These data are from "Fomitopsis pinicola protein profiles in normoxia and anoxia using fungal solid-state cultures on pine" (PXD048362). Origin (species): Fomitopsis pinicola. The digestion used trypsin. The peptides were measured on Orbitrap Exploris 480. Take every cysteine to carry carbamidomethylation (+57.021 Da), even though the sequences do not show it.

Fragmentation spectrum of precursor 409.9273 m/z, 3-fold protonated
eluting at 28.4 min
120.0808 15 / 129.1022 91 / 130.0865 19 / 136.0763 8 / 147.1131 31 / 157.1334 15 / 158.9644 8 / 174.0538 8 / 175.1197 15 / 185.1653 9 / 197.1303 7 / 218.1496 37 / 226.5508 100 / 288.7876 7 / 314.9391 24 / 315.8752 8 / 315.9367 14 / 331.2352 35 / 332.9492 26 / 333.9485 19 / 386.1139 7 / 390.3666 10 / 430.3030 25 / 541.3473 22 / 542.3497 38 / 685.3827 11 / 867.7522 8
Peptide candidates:
  KKELDALVIAK 50%
  KKELDALVLAK 50%
Mass alone cannot separate the I and L versions.
Neutral mass: 1226.760 Da
Fragment matches (first sequence):
120.0808 15 unassigned / 129.1022 91 b2++ / 130.0865 19 y1-NH3 / 136.0763 8 unassigned / 147.1131 31 y1 / 157.1334 15 unassigned / 158.9644 8 unassigned / 174.0538 8 unassigned / 175.1197 15 unassigned / 185.1653 9 unassigned / 197.1303 7 unassigned / 218.1496 37 y2 / 226.5508 100 unassigned / 288.7876 7 unassigned / 314.9391 24 unassigned / 315.8752 8 unassigned / 315.9367 14 unassigned / 331.2352 35 y3 / 332.9492 26 unassigned / 333.9485 19 unassigned / 386.1139 7 unassigned / 390.3666 10 unassigned / 430.3030 25 y4 / 541.3473 22 unassigned / 542.3497 38 unassigned / 685.3827 11 b6 / 867.7522 8 unassigned